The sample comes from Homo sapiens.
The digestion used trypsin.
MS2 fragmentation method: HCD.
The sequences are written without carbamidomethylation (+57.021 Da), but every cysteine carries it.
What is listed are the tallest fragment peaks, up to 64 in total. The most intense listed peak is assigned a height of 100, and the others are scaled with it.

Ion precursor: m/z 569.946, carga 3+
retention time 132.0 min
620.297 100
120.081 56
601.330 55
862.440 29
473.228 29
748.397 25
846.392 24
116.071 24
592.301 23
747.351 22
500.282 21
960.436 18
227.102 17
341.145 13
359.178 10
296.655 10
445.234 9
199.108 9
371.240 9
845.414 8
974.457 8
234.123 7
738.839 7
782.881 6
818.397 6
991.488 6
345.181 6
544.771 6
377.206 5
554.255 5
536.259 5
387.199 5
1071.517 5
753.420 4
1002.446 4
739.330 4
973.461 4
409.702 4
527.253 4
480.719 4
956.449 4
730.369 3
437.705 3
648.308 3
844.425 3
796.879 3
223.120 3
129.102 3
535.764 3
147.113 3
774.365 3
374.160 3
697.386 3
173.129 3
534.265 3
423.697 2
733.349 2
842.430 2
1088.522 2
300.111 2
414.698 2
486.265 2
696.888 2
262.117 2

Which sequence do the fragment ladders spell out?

For precursor m/z 569.946 and charge 3+: neutral mass 1706.816 Da.

From the C-terminus, the y series, with water plus one proton (19.018) as its origin:
y1 116.071: +97.053 = P
y3 371.240: +255.169 = tentatively R + V, order unknown
y4 500.282: +129.042 = E
y5 601.330: +101.048 = T
y6 748.397: +147.067 = F
y7 862.440: +114.043 = N
y8 991.488: +129.048 = E
Last y ion to whole peptide (MH+): 716.34 = a gap, left open

Series: b; read from: N-terminus; start: a proton (1.007):
b ion 374.160: +373.153 = a gap, left open
b ion 473.228: +99.068 = V
b ion 620.297: +147.069 = F
b ion 846.392: +226.095 = tentatively E + P, order unknown
b ion 960.436: +114.044 = N

The complement of y 991.488 lies 97.05 from b 620.297: P

From these steps alone: <373.153>VFPENFTE<255.169>P.

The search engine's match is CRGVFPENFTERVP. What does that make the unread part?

- C[+57.0215]RG: calculated 373.153, observed 373.153
- RV: calculated 255.170, observed 255.169
Total: 1706.820 Da calculated, 1706.816 Da from the precursor.

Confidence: secure
Peak identities: {"y1": 116.071, "imm. F": 120.081, "int(PE-CO)": 199.108, "int(PE)": 227.102, "int(NF-CO)": 234.123, "int(NF)": 262.117, "b2-NH3": 300.111, "int(PEN)": 341.145, "b6 2+": 359.178, "y3": 371.240, "b3": 374.160, "int(TER)": 387.199, "b7-H2O 2+": 414.698, "b7 2+": 423.697, "a4": 445.234, "b4": 473.228, "b8 2+": 480.719, "int(TERV)": 486.265, "y4": 500.282, "int(FTER)": 534.265, "y9-H2O 2+": 535.764, "y9-NH3 2+": 536.259, "y9 2+": 544.771, "b9 2+": 554.255, "a5": 592.301, "y5": 601.330, "b5": 620.297, "b12-NH3 2+": 738.839, "b12 2+": 747.351, "y6": 748.397, "b13 2+": 796.879, "a7": 818.397, "y7-H2O": 844.425, "y7-NH3": 845.414, "b7": 846.392, "y7": 862.440, "b8": 960.436, "y8-NH3": 974.457, "y8": 991.488, "y9-NH3": 1071.517}